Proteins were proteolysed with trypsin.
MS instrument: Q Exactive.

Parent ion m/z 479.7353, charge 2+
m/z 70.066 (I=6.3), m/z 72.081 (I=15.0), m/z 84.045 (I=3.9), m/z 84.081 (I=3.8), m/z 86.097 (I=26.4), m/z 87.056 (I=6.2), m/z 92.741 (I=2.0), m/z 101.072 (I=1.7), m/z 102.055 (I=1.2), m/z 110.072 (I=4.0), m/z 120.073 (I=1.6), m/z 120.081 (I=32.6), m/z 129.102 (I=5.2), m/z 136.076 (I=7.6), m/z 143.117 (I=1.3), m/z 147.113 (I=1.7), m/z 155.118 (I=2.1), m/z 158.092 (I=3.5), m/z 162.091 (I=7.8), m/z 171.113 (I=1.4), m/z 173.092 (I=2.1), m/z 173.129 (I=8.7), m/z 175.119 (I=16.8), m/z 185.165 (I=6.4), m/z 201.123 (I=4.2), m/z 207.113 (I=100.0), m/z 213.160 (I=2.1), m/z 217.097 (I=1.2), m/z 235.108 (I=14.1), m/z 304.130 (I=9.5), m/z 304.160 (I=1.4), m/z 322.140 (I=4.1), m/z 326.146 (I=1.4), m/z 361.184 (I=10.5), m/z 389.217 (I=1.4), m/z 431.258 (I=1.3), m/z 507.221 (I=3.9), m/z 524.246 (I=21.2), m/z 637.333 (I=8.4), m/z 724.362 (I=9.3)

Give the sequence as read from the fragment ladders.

A neutral mass of 957.456 Da follows from the precursor at m/z 479.7353 with charge 2+.

y ladder as read from the C-terminus, with water plus a proton (19.018) as the base:
y1 175.119: +156.101 = R
y2 304.160: +129.041 = E
y3 361.184: +57.024 = G
y4 524.246: +163.062 = Y
y5 637.333: +113.087 = L/I
y6 724.362: +87.029 = S
From the final y ion to the full peptide (MH+): 234.10 = a gap that could be A + Y, or F + S, or H + P

b series, N-terminal residue first, counted from a proton (1.007):
b2 235.108: +234.101 = a gap that could be A + Y, or F + S, or H + P
b3 322.140: +87.032 = S

That gives <gap 234.101>SLYGER; these steps do not settle the rest. Leu and Ile weigh the same, so both are written L.

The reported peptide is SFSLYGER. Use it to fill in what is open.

Gap 234.101 -> SF (234.100)
Its calculated mass is 957.456 Da, and the precursor gives 957.456.

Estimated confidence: 99%
Peaks accounted for: 207.113 [a2] | 120.081 [immonium F] | 86.097 [immonium L/I] | 524.246 [y4] | 175.119 [y1] | 235.108 [b2] | 361.184 [y3] | 304.130 [b3-H2O] | 724.362 [y6] | 173.129 [internal-SL-CO] | 637.333 [y5] | 136.076 [immonium Y] | 201.123 [internal-SL] | 322.140 [b3] | 84.045 [immonium E-H2O] | 507.221 [y4-NH3] | 158.092 [y1-NH3] | 304.160 [y2] | 102.055 [immonium E] | 217.097 [b2-H2O]